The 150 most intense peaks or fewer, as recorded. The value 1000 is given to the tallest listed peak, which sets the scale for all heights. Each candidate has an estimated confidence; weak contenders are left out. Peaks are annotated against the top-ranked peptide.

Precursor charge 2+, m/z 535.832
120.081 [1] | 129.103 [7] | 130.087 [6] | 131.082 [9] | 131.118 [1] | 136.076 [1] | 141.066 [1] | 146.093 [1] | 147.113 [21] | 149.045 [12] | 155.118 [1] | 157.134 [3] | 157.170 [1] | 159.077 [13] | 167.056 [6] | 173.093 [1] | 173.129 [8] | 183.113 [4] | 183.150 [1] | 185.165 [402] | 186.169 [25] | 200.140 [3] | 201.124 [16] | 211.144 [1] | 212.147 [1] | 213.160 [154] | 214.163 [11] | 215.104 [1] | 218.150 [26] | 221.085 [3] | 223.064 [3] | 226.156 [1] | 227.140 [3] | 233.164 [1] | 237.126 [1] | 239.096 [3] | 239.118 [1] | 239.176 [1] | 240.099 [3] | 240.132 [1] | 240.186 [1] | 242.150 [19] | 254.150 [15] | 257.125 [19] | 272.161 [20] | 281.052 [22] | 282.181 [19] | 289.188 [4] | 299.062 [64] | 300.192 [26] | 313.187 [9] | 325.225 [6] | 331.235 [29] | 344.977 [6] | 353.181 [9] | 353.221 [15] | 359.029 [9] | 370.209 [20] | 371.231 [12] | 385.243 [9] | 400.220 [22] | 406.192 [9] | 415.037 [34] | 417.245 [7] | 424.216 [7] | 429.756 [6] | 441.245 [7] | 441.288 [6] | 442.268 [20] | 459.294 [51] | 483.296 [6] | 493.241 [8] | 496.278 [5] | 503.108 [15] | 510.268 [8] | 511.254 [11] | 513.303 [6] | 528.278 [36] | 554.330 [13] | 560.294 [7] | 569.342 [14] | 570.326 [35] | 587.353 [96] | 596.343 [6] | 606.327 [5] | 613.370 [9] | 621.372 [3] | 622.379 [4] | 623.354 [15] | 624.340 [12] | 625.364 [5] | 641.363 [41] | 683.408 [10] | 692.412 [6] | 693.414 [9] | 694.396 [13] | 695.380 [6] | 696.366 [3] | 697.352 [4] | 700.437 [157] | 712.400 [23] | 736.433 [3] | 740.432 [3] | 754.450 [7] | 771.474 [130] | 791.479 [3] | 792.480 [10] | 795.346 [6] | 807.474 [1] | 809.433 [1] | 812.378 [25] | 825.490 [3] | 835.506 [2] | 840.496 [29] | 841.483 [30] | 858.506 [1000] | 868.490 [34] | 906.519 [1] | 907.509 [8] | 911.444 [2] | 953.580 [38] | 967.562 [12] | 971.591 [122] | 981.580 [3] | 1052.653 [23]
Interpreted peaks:
858.51  y8
185.17  a2
700.44  y6
213.16  b2
771.47  y7
971.59  y9
587.35  y5
459.29  y4
953.58  y9-H2O
570.33  y5-NH3
841.48  y8-NH3
331.24  y3
840.50  y8-H2O
300.19  b3
218.15  y2
186.17  a2 isotope
400.22  int SALQ
147.11  y1
370.21  int LQQ
442.27  y4-NH3
272.16  int LSA
282.18  b3-H2O
257.13  int QQ
242.15  int LQ
201.12  y2-NH3
254.15  int LSA-H2O
353.22  b4-H2O
159.08  int SA
371.23  b4
214.16  b2 isotope
683.41  y6-NH3
131.08  int SA-CO
313.19  int ALQ
385.24  int LSAL
129.10  y1-H2O
441.25  int ALQQ
754.45  y7-NH3
130.09  y1-NH3
429.76  y8++
483.30  int LQQL
740.43  b7
200.14  y2-H2O
835.51  b8-H2O
141.07  int SA-H2O
Suggested sequence: VLSALQQLAK
Confidence in the match: very strong, 99%
Modifications: none
Chemical formula: C48H87N13O14
Monoisotopic mass: 1069.6495 Da
Neutral mass: 1069.649 Da
Residues the ladder does not order: none

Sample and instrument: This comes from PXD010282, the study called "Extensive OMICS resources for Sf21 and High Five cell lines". Organisms in this study: Spodoptera frugiperda and Trichoplusia ni. Sample details: strain: High Five; material: cells; extract: tryptic peptides, high pH reversed-phase prefractionated; method: MaxQuant Andromeda peak list, HCD FTMS. The digestion used trypsin. Charge deconvolution was applied to those fragments whose charge was readable.